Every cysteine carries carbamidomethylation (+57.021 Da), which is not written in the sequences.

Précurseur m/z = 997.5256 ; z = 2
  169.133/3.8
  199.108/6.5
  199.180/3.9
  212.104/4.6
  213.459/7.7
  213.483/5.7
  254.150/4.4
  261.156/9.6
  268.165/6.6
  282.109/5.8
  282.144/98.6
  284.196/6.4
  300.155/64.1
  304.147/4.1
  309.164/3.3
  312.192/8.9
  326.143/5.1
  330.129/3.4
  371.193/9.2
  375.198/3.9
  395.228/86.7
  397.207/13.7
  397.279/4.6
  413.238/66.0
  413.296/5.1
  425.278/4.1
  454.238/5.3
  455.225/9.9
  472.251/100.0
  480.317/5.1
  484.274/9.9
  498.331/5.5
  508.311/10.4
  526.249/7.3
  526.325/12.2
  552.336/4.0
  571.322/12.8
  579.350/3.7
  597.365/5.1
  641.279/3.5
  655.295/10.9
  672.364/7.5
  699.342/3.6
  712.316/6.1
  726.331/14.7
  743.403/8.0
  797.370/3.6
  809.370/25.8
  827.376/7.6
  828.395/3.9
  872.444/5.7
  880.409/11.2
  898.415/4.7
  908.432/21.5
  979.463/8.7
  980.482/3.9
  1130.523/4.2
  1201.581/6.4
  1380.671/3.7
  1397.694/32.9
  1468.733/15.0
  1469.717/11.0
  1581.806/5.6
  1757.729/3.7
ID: EK[Acetyl]LIAPVAEEEATVPNNK
Reliability: almost certain
Mods: acetylation on K2
Formula: C87H144N22O31
Theoretical neutral mass: 1993.0368 Da
Share of listed intensity explained: 75%
Bonds covered: 13 of 17
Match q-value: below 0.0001
Neutral mass: 1993.037 Da
Order taken from the database: E1-K2, P6-V7, N17-K18
Annotated peaks: 212.104 (internal PN), 261.156 (y2), 268.165 (internal APV), 282.144 (b2-H2O), 284.196 (internal K[Acetyl]L), 300.155 (b2), 326.143 (internal PNN), 330.129 (internal AEE), 375.198 (y3), 395.228 (b3-H2O), 397.207 (internal PVAE), 397.279 (internal K[Acetyl]LI), 413.238 (b3), 454.238 (y4-H2O), 455.225 (y4-NH3), 472.251 (y4), 498.331 (a4), 508.311 (b4-H2O), 526.249 (internal PVAEE), 526.325 (b4), 571.322 (y5), 579.350 (b5-H2O), 597.365 (b5), 655.295 (internal PVAEEE), 672.364 (y6), 699.342 (y13++), 743.403 (y7), 872.444 (y8), 1130.523 (y10), 1201.581 (y11), 1380.671 (y13-NH3), 1397.694 (y13), 1468.733 (y14), 1581.806 (y15)

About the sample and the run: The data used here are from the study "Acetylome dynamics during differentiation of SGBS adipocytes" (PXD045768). The sample comes from Homo sapiens. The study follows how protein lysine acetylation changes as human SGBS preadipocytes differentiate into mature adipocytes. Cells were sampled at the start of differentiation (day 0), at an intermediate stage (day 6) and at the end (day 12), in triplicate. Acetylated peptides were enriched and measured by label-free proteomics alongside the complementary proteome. Sample conditions: strain: SGBS; material: differentiating adipocytes (cells); treatment: adipogenic differentiation; extract: acetyl-lysine immunoaffinity enriched peptides. The proteins were cleaved with trypsin. Spectrometer: Q Exactive HF.